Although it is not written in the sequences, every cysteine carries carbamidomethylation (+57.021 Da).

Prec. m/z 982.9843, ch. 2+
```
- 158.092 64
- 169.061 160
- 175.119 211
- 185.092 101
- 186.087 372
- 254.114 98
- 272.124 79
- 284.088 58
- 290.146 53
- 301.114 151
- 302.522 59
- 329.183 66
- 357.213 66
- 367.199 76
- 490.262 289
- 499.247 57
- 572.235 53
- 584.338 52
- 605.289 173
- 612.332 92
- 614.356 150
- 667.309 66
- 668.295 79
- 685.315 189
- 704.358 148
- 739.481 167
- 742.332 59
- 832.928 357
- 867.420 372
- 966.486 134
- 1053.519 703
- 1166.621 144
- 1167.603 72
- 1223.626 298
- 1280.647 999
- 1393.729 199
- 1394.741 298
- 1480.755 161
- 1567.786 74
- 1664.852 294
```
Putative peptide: NADPSSLGGISVYVDSIDR, probability 99%
Theoretical neutral mass: 1963.9487 Da | From protein: Uncharacterized protein (CAUS1442_LOCUS2442, A0A7R9ZK29) | Residues: 72-90 | Species: Craspedostauros australis | Order not fixed by the main ion series: N1-A2, G9-I10, S16-I17
Matched peaks: 158.092: a2, 169.061: b2-NH3, 175.119: y1, 185.092: internal PS, 186.087: b2, 254.114: internal PSS-H2O, 272.124: internal PSS, 284.088: b3-NH3, 290.146: y2, 301.114: b3, 357.213: internal GISV, 490.262: y4, 499.247: internal PSSLGG, 572.235: b6, 605.289: y5, 667.309: b7-H2O, 668.295: b7-NH3, 685.315: b7, 704.358: y6, 742.332: b8, 832.928: y16^2+, 867.420: y7, 966.486: y8, 1053.519: y9, 1223.626: y11, 1280.647: y12, 1393.729: y13, 1394.741: y13 13C, 1480.755: y14, 1567.786: y15, 1664.852: y16

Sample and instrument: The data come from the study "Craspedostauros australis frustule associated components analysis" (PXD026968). Source species: Craspedostauros australis. Proteins were cut into peptides with trypsin. Instrument: Q Exactive HF.